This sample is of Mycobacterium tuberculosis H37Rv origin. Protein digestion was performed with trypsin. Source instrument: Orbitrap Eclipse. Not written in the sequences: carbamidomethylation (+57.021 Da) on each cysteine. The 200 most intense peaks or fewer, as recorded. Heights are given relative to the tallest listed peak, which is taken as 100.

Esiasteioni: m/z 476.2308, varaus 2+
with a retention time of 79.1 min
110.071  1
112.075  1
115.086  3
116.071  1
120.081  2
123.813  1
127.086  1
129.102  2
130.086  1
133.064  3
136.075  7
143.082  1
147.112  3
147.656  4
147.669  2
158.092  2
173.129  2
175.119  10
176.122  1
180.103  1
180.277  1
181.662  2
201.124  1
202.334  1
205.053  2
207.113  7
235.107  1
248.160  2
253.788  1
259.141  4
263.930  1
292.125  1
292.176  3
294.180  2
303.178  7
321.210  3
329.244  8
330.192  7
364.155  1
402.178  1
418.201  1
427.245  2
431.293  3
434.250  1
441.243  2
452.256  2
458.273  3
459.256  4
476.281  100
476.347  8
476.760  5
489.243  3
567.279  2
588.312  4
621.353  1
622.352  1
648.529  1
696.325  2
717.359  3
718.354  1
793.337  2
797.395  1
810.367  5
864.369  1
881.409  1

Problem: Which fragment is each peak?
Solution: 136.075 (immonium Y), 158.092 (y1-NH3), 175.119 (y1), 176.122 (y1 iso1), 207.113 (a2), 235.107 (b2), 303.178 (y2), 364.155 (b3), 418.201 (y3), 489.243 (y4), 588.312 (y5), 717.359 (y6)

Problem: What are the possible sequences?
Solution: AYEVADQR, very strong, 99%

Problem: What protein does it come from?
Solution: Bifunctional (p)ppGpp synthase/hydrolase RelA (relA, P9WHG9), residues 34 to 41.

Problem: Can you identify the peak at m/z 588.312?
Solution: The peak at m/z 588.312 is the ion y5, which here means the last 5 residues (VADQR), charge 1+.